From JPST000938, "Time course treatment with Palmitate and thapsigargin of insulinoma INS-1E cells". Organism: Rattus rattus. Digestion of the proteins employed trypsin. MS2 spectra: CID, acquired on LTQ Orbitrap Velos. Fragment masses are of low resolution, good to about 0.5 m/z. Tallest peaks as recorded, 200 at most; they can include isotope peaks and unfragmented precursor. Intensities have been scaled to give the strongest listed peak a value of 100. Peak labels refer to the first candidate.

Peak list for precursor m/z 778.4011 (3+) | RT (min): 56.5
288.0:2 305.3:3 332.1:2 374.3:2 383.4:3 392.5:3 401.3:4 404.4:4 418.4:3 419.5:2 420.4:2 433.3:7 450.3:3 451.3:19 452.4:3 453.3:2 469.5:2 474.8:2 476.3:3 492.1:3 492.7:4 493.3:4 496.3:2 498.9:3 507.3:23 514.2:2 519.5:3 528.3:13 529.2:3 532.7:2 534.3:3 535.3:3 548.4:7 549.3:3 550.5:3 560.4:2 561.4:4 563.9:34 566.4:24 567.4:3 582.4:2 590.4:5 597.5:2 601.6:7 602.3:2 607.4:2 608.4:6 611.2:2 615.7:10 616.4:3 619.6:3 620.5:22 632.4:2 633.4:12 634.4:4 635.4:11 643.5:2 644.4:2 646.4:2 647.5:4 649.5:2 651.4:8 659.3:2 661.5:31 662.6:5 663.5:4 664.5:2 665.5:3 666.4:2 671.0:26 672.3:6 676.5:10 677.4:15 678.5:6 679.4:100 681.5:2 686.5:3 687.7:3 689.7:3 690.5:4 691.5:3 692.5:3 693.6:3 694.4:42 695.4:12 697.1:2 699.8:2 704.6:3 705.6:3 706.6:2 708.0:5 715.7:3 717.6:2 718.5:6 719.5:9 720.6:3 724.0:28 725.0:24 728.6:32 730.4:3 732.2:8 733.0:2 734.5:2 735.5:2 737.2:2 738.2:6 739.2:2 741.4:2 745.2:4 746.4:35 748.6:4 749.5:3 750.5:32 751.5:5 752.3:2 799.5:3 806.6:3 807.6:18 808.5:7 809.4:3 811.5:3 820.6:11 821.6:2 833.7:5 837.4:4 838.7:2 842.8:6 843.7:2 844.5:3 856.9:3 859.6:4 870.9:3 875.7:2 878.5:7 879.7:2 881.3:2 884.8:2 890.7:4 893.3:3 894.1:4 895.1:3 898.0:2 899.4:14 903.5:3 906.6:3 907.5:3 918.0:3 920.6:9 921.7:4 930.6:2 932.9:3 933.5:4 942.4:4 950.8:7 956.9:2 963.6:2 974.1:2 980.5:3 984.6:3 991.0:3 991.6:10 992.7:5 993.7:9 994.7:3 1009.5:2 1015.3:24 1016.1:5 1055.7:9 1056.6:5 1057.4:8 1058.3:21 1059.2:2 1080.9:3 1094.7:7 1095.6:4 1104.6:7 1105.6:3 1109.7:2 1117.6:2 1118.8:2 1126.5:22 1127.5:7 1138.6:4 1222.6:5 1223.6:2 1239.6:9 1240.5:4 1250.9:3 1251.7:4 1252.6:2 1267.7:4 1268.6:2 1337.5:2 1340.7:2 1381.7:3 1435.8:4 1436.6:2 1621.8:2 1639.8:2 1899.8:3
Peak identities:
- y1 +K(itraq8), 451.3
- y2 +D, 566.4
- y3 +Q, 694.4
- y4 +I, 807.6
- y5 +A, 878.5
- y6 +D, 993.7
- y7 +T, 1094.7
- b2 +(itraq8)-QQ, 561.4
- b4 +EM(ox), 837.4
- b6^2+ +M(ox)A, 528.3
- b7 +A, 1126.5
- b7^2+, 563.9
- b8 +L, 1239.6
- b8^2+, 620.5
- b9 +T, 1340.7
- b9^2+, 671.0
- b10^2+ +D, 728.6
- b12 +AI, 1639.8
- b12^2+, 820.6
- y3-H2O, 676.5
- y3-NH3, 677.4
- b10-H2O^2+, 719.5
- y1 isotope, 452.4
- y2 isotope, 567.4
- y3-NH3 isotope, 678.5
- y3 isotope, 695.4
- y4 isotope, 808.5
- y6 isotope, 994.7
- y7 isotope, 1095.6
- b7 isotope, 1127.5
- b8 isotope, 1240.5
Candidate: (itraq8)-QQEM(ox)M(ox)AALTDAIQDK(itraq8) (0.99)
Modifications: an iTRAQ 8-plex tag on the N-terminus, oxidation on M4, oxidation on M5 and an iTRAQ 8-plex tag on K15
Theoretical neutral mass: 2332.1864 Da
Mass error: -2.1 ppm
Share of listed intensity explained: 31%
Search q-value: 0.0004
Observed mass: 2332.181 Da
Stretches of unproven order: Q1-Q2, E3-M4, M5-A6